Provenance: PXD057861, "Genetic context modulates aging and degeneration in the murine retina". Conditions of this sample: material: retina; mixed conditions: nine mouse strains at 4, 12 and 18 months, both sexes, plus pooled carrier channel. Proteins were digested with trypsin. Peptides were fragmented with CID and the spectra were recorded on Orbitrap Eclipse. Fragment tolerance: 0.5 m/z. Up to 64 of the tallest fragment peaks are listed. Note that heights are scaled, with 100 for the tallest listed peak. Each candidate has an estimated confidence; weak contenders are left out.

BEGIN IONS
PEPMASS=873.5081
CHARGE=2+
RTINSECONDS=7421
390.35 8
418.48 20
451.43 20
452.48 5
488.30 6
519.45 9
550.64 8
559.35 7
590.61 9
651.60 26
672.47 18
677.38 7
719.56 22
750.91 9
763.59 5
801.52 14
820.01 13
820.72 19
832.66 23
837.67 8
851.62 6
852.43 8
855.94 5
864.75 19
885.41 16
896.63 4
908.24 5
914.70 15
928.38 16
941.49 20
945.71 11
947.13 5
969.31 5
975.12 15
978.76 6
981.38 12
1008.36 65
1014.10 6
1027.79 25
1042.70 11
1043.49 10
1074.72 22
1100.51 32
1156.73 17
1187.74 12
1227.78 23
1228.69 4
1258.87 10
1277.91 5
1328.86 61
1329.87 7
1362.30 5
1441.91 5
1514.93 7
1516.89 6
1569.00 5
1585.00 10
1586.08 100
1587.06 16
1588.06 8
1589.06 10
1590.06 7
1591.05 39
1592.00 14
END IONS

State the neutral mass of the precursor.
1745.002 Da, i.e. (m/z − 1.00728) × 2.

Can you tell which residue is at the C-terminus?
Arginine, i.e. R.

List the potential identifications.
(tmtpro)-LTAEILELAGNAAR (confident, 99%)

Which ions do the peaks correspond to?
y5: 488.30
y6: 559.35
y7: 672.47
y8: 801.52
y9: 914.70
y10: 1027.79
y11: 1156.73
y12: 1227.78
y13: 1328.86
b1: 418.48
b2: 519.45
b3: 590.61
b4: 719.56
b5: 832.66
b6: 945.71
b7: 1074.72
b8: 1187.74
b9: 1258.87
y9-H2O: 896.63
a1: 390.35
parent-H2O^2: 864.75
y12 M+1: 1228.69
y13 M+1: 1329.87

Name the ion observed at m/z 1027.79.
Identity of m/z 1027.79: y10 - the last 10 residues (ILELAGNAAR), charge 1+.

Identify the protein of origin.
Histone H2A type 1-B (H2ac4, C0HKE1), residues 59 to 72 (not unique: other genes encoding it, 10).

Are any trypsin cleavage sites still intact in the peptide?
None were missed.

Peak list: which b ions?
b1, b2, b3, b4, b5, b6, b7, b8 and b9.